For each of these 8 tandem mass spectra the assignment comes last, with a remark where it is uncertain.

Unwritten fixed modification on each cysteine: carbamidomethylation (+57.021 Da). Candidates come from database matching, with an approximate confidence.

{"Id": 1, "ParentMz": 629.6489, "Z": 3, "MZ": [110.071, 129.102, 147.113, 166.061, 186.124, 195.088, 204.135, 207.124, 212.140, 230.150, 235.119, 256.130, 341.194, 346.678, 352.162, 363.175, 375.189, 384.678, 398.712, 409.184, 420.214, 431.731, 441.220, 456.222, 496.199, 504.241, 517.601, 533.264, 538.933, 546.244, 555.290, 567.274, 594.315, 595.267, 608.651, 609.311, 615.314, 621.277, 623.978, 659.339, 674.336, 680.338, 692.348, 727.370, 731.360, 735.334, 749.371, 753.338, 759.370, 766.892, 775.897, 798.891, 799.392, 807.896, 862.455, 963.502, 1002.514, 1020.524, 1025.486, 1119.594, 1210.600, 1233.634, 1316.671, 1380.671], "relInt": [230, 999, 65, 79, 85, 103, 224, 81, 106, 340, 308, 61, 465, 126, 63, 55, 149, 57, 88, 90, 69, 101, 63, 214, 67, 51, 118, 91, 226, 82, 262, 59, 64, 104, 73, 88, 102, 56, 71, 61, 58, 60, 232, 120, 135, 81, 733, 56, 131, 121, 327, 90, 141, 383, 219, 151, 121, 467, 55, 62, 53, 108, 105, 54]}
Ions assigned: 110.071 H immonium | 129.102 y1-H2O | 147.113 y1 | 186.124 y2-H2O | 195.088 int(GH) | 204.135 y2 | 207.124 int(PH-CO) | 235.119 int(PH) | 341.194 y3 | 346.678 y6++ | 352.162 int(HVD) | 375.189 y7++ | 409.184 int(GHVD) | 431.731 y8++ | 456.222 y4 | 496.199 int(PHM(ox)N) | 538.933 y15+++ | 555.290 y5 | 595.267 int(PHM(ox)NV) | 674.336 y6-H2O | 692.348 y6 | 727.370 y14-CH4SO++ | 731.360 y7-H2O | 749.371 y7 | 759.370 y14++ | 775.897 y15-CH4SO++ | 798.891 y15-H2O++ | 799.392 y15-H2O++ 13C | 807.896 y15++ | 862.455 y8 | 963.502 y9 | 1002.514 y10-H2O | 1020.524 y10 | 1119.594 y11 | 1233.634 y12 | 1316.671 y13-CH4SO | 1380.671 y13
Candidates, best first: {"(ac)-TKPHM(ox)NVGTIGHVDHGK via the M+1 peak": "high"}
Explained intensity: 77%; Cleavages seen: 15 of 16

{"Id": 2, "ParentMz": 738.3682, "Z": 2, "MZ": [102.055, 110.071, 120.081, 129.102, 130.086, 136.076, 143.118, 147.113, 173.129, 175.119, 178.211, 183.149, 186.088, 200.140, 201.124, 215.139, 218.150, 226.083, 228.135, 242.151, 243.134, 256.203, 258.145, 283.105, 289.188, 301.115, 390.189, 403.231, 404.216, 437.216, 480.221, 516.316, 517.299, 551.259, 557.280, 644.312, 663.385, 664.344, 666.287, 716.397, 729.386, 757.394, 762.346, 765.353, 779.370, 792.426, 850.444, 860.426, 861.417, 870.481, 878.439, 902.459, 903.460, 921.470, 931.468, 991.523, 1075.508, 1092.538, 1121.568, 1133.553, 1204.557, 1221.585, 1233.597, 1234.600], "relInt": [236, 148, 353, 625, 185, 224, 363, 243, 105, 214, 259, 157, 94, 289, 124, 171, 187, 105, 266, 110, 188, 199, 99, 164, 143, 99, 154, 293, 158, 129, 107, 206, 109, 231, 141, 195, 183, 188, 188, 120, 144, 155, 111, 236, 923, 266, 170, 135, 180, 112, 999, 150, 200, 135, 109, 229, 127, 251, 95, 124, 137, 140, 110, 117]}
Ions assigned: 102.055 E immonium | 120.081 F immonium | 129.102 y1-H2O | 130.086 y1-NH3 | 147.113 y1 | 200.140 y2-H2O | 201.124 y2-NH3 | 218.150 y2 | 283.105 int(EGN-H2O) | 289.188 y3 | 301.115 int(EGN) | 404.216 y4 | 517.299 y5 | 792.426 y7 | 903.460 y8-H2O | 921.470 y8 | 1075.508 y10-NH3 | 1092.538 y10 | 1204.557 y11-NH3 | 1221.585 y11
Candidates, best first: {"(ac)-VLEGNEQFIN(deam)AAK": "medium", "(ac)-VLEGNEQ(deam)FINAAK": "very low"}

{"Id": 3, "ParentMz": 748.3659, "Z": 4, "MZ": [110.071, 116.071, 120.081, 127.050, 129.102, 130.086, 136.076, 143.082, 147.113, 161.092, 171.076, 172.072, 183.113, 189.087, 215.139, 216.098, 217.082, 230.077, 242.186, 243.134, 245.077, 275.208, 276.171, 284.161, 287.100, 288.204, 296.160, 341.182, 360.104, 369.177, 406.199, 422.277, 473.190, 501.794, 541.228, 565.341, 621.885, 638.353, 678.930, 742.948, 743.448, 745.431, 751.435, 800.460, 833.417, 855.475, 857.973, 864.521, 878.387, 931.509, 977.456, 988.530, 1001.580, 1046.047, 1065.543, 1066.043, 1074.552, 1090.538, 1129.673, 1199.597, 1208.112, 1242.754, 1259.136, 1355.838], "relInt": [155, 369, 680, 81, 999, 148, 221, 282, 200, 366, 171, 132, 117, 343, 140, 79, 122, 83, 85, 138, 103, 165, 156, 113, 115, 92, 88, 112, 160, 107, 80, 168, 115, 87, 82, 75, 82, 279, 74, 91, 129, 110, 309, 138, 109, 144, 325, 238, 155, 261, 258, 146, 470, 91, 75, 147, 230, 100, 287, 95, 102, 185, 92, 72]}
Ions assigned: -
Candidates, best first: unassigned

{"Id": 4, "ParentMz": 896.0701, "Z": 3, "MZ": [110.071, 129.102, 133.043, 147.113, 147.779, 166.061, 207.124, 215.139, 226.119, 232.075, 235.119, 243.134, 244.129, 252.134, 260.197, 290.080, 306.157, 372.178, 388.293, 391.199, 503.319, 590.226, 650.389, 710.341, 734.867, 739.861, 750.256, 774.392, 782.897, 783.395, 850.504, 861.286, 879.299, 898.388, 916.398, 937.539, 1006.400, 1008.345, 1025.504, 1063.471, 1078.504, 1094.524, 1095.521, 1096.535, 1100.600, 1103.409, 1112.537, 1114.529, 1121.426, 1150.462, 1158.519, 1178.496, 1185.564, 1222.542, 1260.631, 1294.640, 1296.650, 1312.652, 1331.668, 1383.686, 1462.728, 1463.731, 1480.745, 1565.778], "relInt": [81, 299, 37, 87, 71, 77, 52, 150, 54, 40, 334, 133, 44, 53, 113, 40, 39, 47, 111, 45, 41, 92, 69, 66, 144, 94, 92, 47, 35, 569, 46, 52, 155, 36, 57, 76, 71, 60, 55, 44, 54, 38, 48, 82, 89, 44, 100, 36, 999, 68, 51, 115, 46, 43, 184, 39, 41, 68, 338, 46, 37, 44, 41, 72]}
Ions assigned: 110.071 H immonium | 129.102 y1-H2O | 133.043 C(cam) immonium | 147.113 y1 | 207.124 int(PH-CO) | 215.139 a2 | 232.075 int(CA) | 235.119 int(PH) | 243.134 b2 | 244.129 int(KD) | 260.197 y2 | 290.080 int(EC) | 306.157 int(PHA) | 372.178 b3 | 388.293 y3 | 391.199 int(FDK) | 503.319 y4 | 650.389 y5 | 734.867 y12++ | 774.392 y13-H2O++ | 783.395 y13++ | 850.504 y7 | 937.539 y8 | 1006.400 b8 | 1100.600 y9 | 1103.409 b9-H2O | 1121.426 b9 | 1222.542 y20++ | 1260.631 y10 | 1331.668 y11 | 1565.778 y13
Candidates, best first: {"LEECCAKDDPHACYSTVFDKLK": "high"}
Error: +0.4 ppm; Explained intensity: 69%; Cleavages seen: 15 of 21

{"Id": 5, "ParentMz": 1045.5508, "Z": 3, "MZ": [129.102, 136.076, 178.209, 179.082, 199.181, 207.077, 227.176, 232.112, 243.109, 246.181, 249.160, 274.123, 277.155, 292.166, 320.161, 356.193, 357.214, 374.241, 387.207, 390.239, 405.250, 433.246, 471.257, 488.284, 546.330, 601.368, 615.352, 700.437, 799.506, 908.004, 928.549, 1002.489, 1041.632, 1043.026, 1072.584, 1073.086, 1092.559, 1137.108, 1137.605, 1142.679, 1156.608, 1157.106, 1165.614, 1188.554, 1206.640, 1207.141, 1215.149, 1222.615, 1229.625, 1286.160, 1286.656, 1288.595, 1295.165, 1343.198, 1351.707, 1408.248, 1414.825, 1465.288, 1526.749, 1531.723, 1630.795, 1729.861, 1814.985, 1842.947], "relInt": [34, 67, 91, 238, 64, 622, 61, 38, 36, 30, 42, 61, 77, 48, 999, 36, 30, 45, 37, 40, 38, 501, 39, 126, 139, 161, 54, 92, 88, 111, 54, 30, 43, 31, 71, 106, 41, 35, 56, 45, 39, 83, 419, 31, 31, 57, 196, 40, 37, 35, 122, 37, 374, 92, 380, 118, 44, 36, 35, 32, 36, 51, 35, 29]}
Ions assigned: 129.102 y1-H2O | 136.076 Y immonium | 199.181 int(LI-CO) | 227.176 int(LI) | 243.109 int(NQ) | 246.181 y2 | 274.123 int(LC) | 356.193 int(LNQ) | 357.214 y3-NH3 | 374.241 y3 | 387.207 int(ILC) | 471.257 y4-NH3 | 488.284 y4 | 601.368 y5 | 700.437 y6 | 799.506 y7 | 908.004 y16++ | 928.549 y8 | 1041.632 y9 | 1072.584 y19++ | 1073.086 y19++ 13C | 1137.108 y20++ | 1137.605 y20++ 13C | 1142.679 y10 | 1156.608 y21-H2O++ | 1157.106 y21-NH3++ | 1165.614 y21++ | 1206.640 y22-NH3++ | 1207.141 y22-NH3++ 13C | 1215.149 y22++ | 1286.160 y23-H2O++ | 1286.656 y23-NH3++ | 1295.165 y23++ | 1343.198 y24-NH3++ | 1351.707 y24++ | 1408.248 y25++ | 1414.825 y13 | 1814.985 y16
Candidates, best first: {"(ac)-YLILCVGETLDERDSGKTLEVVLNQVK via the M+1 peak": "high"}
Explained intensity: 51%; Cleavages seen: 18 of 26

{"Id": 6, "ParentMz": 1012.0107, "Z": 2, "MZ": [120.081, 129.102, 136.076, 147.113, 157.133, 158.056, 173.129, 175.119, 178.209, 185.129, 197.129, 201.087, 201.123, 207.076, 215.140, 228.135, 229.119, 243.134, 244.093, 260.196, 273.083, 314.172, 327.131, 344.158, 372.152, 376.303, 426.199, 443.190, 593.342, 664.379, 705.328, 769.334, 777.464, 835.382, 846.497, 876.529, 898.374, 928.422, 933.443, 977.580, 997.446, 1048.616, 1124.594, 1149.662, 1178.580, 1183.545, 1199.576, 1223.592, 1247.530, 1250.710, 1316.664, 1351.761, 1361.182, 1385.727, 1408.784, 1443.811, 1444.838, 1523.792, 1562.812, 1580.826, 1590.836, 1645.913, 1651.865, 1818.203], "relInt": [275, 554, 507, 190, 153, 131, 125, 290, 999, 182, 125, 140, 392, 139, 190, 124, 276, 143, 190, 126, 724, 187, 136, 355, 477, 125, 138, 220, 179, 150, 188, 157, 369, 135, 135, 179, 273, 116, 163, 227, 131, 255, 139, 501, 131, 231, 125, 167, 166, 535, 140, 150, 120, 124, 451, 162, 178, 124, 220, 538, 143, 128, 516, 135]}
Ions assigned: 136.076 Y immonium | 157.133 int(LA-CO) | 173.129 int(TV-CO) | 175.119 y1 | 185.129 int(LA) | 201.123 int(TV) | 228.135 int(VAG) | 244.093 int(AGD) | 593.342 y5 | 664.379 y6 | 777.464 y7 | 876.529 y8 | 977.580 y9 | 1048.616 y10 | 1149.662 y11 | 1250.710 y12 | 1351.761 y13 | 1408.784 y14 | 1562.812 y16-H2O | 1580.826 y16 | 1651.865 y17
Candidates, best first: {"(ac)-N(deam)DVAGDGTTTATVLAYAIAR": "fairly high"}
Error: +8.0 ppm; Explained intensity: 40%; Cleavages seen: 13 of 19

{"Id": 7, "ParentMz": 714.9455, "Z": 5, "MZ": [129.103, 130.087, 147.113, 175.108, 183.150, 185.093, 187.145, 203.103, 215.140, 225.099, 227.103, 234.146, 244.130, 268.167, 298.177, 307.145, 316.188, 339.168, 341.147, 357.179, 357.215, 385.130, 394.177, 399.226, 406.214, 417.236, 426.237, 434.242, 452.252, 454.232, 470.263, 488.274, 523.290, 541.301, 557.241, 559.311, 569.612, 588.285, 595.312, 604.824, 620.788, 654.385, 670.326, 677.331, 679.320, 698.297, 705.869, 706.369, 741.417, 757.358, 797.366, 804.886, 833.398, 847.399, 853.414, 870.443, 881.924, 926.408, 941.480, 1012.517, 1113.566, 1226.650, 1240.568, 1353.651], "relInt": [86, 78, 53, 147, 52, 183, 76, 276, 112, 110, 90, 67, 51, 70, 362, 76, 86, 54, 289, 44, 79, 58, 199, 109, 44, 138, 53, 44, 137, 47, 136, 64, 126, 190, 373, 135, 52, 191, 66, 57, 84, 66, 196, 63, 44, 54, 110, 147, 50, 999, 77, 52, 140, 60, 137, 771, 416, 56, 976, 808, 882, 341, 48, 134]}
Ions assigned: -
Candidates, best first: none found

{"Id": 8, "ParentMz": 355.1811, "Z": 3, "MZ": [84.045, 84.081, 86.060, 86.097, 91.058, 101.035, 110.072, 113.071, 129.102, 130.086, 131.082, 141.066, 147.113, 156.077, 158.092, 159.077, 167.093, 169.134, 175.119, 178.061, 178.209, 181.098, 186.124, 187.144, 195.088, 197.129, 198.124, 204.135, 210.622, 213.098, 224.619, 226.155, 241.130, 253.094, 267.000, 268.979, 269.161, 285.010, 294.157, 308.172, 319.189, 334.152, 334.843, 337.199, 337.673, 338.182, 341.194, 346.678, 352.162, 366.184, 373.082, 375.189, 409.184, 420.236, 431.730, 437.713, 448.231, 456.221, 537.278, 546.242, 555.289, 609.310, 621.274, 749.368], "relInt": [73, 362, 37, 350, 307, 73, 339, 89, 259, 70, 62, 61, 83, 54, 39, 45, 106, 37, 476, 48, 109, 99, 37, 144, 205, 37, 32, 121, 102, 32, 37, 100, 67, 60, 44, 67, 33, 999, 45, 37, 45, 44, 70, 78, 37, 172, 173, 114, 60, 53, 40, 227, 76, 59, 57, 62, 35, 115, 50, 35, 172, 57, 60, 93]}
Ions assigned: 84.081 K-NH3 immonium | 86.097 L/I immonium | 110.072 H immonium | 129.102 y1-H2O | 130.086 y1-NH3 | 147.113 y1 | 186.124 y2-H2O | 204.135 y2 | 294.157 int(GHV) | 308.172 int(IGH) | 337.673 y6-H2O++ | 341.194 y3 | 346.678 y6++ | 352.162 int(HVD) | 366.184 y7-H2O++ | 375.189 y7++ | 409.184 int(GHVD) | 431.730 y8++ | 456.221 y4 | 537.278 y5-H2O | 555.289 y5 | 749.368 y7
Candidates, best first: {"(ac)-GTIGHVDHGK via the M+1 peak": "fairly high"}
Explained intensity: 40%; Cleavages seen: 8 of 9

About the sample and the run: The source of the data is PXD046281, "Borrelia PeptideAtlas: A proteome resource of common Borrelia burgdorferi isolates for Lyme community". This sample is of Borreliella burgdorferi origin. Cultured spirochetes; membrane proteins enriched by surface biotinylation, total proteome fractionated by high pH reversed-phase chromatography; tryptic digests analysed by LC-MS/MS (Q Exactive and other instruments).